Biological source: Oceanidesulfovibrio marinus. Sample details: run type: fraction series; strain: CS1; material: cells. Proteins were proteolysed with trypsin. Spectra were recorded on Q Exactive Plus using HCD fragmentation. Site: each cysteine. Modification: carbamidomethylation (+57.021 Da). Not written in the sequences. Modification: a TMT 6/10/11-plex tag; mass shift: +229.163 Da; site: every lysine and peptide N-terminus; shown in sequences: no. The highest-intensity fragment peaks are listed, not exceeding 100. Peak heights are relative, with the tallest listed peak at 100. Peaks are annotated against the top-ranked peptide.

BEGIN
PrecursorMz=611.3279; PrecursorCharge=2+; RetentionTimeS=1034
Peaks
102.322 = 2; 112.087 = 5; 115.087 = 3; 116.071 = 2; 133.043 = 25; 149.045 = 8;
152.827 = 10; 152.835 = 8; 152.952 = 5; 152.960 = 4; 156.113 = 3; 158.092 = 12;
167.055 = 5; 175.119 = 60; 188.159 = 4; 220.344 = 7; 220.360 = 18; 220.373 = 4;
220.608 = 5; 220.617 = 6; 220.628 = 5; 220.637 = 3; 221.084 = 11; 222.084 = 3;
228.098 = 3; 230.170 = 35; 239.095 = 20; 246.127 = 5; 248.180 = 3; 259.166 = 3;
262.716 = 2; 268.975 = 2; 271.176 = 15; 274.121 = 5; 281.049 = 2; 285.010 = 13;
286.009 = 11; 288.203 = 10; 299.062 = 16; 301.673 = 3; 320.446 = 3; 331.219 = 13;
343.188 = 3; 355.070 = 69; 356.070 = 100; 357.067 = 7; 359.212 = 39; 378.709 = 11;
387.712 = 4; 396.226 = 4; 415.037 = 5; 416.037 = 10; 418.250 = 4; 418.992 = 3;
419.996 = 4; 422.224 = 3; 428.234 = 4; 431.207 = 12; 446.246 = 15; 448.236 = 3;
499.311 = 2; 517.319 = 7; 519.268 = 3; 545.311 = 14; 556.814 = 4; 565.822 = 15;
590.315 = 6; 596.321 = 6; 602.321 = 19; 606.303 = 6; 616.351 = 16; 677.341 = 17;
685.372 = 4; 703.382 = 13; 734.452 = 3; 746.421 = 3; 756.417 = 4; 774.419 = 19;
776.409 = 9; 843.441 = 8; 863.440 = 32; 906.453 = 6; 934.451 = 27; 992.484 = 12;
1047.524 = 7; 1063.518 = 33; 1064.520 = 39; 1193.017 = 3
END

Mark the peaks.
imm. R-NH3 = 112.09; imm. C(cam) = 133.04; y1-NH3+ = 158.09; y1+ = 175.12; whole tag = 230.17; y2-NH3+ = 271.18; y2+ = 288.20; a1+ = 331.22; b1+ = 359.21; a2+ = 418.25; b2-H2O+ = 428.23; y3-NH3+ = 431.21; b2+ = 446.25; y3+ = 448.24; a3+ = 517.32; y4+ = 519.27; b3+ = 545.31; parent-H2O++ = 602.32; y5+ = 606.30; b4+ = 616.35; y6+ = 677.34; b5-H2O+ = 685.37; b5+ = 703.38; a6+ = 746.42; b6+ = 774.42; y7+ = 776.41; y8+ = 863.44; a7+ = 906.45; b7+ = 934.45; b8+ = 1047.52

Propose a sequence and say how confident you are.
ESVASACIR
Confidence: 0.99
Not ruled out: none found

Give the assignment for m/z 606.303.
m/z 606.303 is assigned as y5+, that is, the last 5 residues (SACIR), charge 1+.

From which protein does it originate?
Pyridoxal phosphate homeostasis protein (DQK91_04255, A0A6P1ZJX2), residues 17 to 25.

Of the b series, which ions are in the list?
b1, b2, b3, b4, b5, b6, b7 and b8.

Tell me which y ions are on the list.
y1, y2, y3, y4, y5, y6, y7 and y8.